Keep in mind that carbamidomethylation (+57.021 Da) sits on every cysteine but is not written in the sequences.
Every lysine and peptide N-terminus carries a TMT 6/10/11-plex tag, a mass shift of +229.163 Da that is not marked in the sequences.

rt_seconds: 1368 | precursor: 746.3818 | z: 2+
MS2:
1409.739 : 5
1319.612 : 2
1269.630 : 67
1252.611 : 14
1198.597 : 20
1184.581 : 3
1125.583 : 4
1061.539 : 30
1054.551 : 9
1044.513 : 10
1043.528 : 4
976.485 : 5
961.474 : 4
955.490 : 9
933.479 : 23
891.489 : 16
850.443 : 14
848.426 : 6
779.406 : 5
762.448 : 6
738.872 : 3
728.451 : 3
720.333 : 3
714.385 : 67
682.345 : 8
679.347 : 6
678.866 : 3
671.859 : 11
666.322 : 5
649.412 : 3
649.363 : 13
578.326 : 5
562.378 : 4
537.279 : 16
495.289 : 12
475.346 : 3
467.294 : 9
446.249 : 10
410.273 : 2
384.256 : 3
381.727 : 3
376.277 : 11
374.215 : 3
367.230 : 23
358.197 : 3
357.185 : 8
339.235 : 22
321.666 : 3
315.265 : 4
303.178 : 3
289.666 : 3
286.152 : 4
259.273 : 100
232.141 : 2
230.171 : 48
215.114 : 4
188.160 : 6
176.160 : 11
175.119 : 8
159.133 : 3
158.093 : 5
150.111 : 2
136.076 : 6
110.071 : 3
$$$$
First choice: HQM[Oxidation]ALEYAAGR
Probability: 0.99
Mods: oxidation on M3 | Error: -0.8 ppm | Matched intensity: 51% | Bonds covered: 10 of 10 | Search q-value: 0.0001 | Protein match: Isochorismatase (dhbB, P45743) | Neutral mass: 1490.749 Da | Order not shown by the fragments: none
Peak identities: {"imm. H": 110.071, "imm. Y": 136.076, "y1-NH3": 158.093, "y1": 175.119, "y2-NH3": 215.114, "cleaved tag": 230.171, "y2": 232.141, "y3-NH3": 286.152, "y3": 303.178, "a1": 339.235, "y4-NH3": 357.185, "b1": 367.230, "y4": 374.215, "a2": 467.294, "b2": 495.289, "y5": 537.279, "b3-CH4SO": 578.326, "b4-CH4SO": 649.363, "y6": 666.322, "parent-CH4SO^2": 714.385, "b5-CH4SO": 762.448, "y7": 779.406, "y8": 850.443, "b6-CH4SO": 891.489, "y9-CH4SO": 933.479, "b6": 955.490, "b7-CH4SO": 1054.551, "y10-CH4SO": 1061.539}

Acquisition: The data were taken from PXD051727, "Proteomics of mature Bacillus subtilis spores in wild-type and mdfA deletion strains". The analysed material came from Bacillus subtilis PY79. Digested with trypsin. Measured on Orbitrap Fusion.